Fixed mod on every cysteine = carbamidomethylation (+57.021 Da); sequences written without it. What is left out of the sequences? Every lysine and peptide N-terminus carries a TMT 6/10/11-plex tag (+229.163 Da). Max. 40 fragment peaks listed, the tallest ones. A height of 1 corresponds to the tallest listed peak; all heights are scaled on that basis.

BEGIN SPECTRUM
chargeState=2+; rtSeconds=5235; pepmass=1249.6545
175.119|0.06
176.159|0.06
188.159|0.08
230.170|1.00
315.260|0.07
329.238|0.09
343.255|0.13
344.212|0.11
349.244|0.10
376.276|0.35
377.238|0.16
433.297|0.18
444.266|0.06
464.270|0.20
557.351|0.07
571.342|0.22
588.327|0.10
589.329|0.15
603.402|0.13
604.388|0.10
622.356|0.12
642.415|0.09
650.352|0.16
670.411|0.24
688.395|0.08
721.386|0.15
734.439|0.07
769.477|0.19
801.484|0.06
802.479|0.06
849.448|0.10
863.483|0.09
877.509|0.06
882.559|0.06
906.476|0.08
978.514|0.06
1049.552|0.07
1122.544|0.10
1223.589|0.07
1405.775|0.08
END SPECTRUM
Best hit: FSWAQGTDTILADEMGLGK
Conf.: almost certain, 99%
Could also be: -
Monoisotopic mass: 2497.2929 Da | Error: +0.6 ppm | Backbone bonds with an ion: 15 of 18 | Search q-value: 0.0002 | Order taken from the database: T7-D8, G16-L17
Identified fragments: {"y1": 376.28, "y2": 433.30, "y4": 603.40, "y5": 734.44, "y6": 863.48, "y7": 978.51, "y8": 1049.55, "b1": 377.24, "b2": 464.27, "b3": 650.35, "b4": 721.39, "b5": 849.45, "b6": 906.48, "b8": 1122.54, "b9": 1223.59, "a1": 349.24, "a3": 622.36, "cleaved tag": 230.17}

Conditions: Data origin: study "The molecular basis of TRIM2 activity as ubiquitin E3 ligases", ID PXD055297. The study's record names Homo sapiens and Mus musculus. The sample: method: TMT isobaric labelling, high pH reversed-phase fractionation, nanoLC-MS/MS DDA; fraction: fraction 3. enzyme=trypsin. The fragments were produced by HCD.